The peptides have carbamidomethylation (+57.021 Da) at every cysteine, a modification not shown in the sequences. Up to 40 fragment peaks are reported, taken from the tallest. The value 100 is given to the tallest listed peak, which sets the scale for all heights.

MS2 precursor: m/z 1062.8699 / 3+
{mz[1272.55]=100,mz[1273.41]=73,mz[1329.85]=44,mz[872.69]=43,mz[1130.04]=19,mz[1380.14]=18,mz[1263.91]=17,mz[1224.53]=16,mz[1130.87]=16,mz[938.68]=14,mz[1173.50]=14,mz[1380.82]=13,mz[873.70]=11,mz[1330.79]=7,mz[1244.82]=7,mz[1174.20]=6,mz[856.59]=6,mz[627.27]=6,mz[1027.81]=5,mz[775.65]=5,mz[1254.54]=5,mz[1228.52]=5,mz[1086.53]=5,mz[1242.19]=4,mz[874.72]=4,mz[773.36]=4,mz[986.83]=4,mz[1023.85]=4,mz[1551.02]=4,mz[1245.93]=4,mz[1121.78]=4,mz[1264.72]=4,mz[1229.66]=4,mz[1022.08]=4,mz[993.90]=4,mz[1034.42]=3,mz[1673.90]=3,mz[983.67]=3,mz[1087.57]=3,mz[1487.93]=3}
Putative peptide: VNNTTNPTSSAPQGCLGNEPFKPPPPLPVR - 90%
PTMs: only the fixed ones
Formula: C139H220N40O44S
Monoisotopic mass: 3185.5928 Da
Mass error: -1.5 ppm
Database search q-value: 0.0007
Protein match: Protein timeless (tim, P49021)
Protein positions: 410-439
Interpreted peaks: {"y7+": 775.65, "y8+": 872.69, "y8+ isotope": 873.70, "y9-NH3+": 983.67, "y20++": 1086.53, "y21++": 1130.04, "y22++": 1173.50, "y11+": 1244.82, "y11+ isotope": 1245.93, "y24++": 1272.55, "y26++": 1380.14, "y13+": 1487.93}

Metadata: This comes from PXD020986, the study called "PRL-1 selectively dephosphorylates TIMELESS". Derived from Drosophila melanogaster. S2 cells transfected with kinases, tagged TIM/PER and PRL-1 or PRL-1 dsRNA; copper induction, MG132 and cycloheximide; immunoprecipitation, SDS-PAGE band excision, in-gel digestion; LTQ Orbitrap Elite phosphosite identification (Proteome Discoverer msf results). Sample conditions: strain: S2; material: cells, immunoprecipitated gel band. Protein cleavage by trypsin. Instrument used: LTQ Orbitrap Elite. Fragmentation used: CID. MS2 resolution: low (0.5 m/z tolerance).